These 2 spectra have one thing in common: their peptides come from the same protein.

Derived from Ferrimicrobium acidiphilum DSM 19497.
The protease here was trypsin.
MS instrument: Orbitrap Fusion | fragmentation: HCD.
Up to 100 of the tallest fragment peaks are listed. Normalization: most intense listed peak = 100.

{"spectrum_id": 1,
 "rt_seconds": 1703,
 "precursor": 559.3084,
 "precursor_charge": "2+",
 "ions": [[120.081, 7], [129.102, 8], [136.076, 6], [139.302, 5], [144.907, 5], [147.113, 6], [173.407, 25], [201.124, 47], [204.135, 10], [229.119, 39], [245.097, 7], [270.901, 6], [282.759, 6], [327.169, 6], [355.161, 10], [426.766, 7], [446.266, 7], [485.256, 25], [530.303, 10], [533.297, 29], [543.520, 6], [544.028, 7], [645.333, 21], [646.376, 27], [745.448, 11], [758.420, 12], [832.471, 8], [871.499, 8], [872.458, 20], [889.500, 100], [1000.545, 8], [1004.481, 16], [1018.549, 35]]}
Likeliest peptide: VEGSVLSLEGK (very high)
Annotated peaks: y1 at 147.113 | y2 at 204.135 | y4 at 446.266 | y5 at 533.297 | y6 at 646.376 | y7 at 745.448 | y8 at 832.471 | y9 at 889.500 | y10 at 1018.549 | b2 at 229.119 | y1-18 at 129.102 | y9-18 at 871.499 | y9-17 at 872.458 | y10-18 at 1000.545 | b4-18 at 355.161 | a2 at 201.124

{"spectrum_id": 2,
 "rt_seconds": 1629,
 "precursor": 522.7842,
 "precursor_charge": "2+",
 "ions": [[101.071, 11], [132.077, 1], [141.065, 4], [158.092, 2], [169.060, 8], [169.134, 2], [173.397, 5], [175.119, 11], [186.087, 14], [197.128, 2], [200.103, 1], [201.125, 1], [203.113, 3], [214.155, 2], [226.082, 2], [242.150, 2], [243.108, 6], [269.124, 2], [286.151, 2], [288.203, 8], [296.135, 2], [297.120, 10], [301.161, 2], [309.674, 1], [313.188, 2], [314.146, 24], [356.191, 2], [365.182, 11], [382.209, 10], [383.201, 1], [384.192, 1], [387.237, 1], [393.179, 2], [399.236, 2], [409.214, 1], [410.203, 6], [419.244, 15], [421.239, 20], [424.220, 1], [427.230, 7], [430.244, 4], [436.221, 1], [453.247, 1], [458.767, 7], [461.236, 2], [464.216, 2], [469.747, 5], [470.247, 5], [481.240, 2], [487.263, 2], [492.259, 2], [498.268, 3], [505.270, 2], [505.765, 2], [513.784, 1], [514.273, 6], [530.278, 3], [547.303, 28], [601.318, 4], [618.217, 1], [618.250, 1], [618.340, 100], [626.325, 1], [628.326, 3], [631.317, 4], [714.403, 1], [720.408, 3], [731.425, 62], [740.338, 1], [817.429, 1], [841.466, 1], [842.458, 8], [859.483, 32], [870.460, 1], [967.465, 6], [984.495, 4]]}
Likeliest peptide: ANQLAQMIR (very high)
Annotated peaks: y1 at 175.119 | y2 at 288.203 | y3 at 419.244 | y4 at 547.303 | y5 at 618.340 | y5(2+) at 309.674 | y6 at 731.425 | y7 at 859.483 | y7(2+) at 430.244 | y8(2+) at 487.263 | b2 at 186.087 | b3 at 314.146 | b4 at 427.230 | b5 at 498.268 | b6 at 626.325 | b8 at 870.460 | y4-17 at 530.278 | y5-17 at 601.318 | y5-17(2+) at 301.161 | y6-17 at 714.403 | y7-17 at 842.458 | b2-17 at 169.060 | b3-18 at 296.135 | b3-17 at 297.120 | b4-17 at 410.203 | b5-17 at 481.240 | b7-17 at 740.338 | a2 at 158.092 | a3 at 286.151 | a4 at 399.236 | p-18(2+) at 513.784 | p-17(2+) at 514.273 | int(AQ) at 200.103 | int(QL-28) at 214.155 | int(QL) at 242.150 | int(NQ) at 243.108 | int(QLA) at 313.188 | int(NQL) at 356.191 | Imm-Q at 101.071

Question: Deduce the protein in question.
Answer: Proteasome subunit beta (prcB, A0A0D8FX72).

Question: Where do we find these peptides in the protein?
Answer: VEGSVLSLEGK (115-125), ANQLAQMIR (126-134).

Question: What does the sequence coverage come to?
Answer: covered=20; length=269 residues; coverage=7%